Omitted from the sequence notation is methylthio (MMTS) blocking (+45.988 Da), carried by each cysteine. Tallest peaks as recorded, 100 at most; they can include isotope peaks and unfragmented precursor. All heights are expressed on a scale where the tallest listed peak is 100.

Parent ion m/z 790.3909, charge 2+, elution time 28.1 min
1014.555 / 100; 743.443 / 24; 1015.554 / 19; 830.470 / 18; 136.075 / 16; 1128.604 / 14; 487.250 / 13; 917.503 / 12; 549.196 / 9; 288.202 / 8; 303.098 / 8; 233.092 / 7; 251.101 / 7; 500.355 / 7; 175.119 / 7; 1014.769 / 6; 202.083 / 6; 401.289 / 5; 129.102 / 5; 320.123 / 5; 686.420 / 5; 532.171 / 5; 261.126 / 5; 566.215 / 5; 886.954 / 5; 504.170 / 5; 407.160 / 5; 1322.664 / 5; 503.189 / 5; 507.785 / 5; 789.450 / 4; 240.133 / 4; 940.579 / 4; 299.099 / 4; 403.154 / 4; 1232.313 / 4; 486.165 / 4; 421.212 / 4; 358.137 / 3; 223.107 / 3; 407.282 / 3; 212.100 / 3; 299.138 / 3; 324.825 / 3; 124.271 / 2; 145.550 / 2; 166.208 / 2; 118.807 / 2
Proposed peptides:
- YSSNNPSSGGEVILR (99%)
PTMs: none
Chemical formula: C66H106N20O25
Theoretical neutral mass: 1578.7638 Da
Error: +2.2 ppm
Bond coverage: 11 of 14
Observed mass: 1578.767 Da
Residues the ladder does not order: Y1-S2, S3-N4, G10-E11
What each peak is: 1014.555 [y10]; 743.443 [y7]; 1015.554 [y10 M+1]; 830.470 [y8]; 136.075 [immonium Y]; 1128.604 [y11]; 917.503 [y9]; 549.196 [b5-NH3]; 288.202 [y2]; 233.092 [b2-H2O]; 251.101 [b2]; 500.355 [y4]; 175.119 [y1]; 202.083 [int(SN)]; 401.289 [y3]; 320.123 [b3-H2O]; 686.420 [y6]; 566.215 [b5]; 507.785 [y10++]; 403.154 [int(SSNN)]; 223.107 [a2]

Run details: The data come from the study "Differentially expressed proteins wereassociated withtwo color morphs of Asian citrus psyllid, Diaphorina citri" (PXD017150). The specimen is from Diaphorina citri. Whole psyllids cryoground, TCA/acetone precipitation, urea/TEAB resuspension, DTT reduction, MMTS alkylation, trypsin digestion, MCX SPE cleanup; LC-MS/MS on a Q Exactive. Enzyme used for proteolysis: trypsin. Instrument: Q Exactive.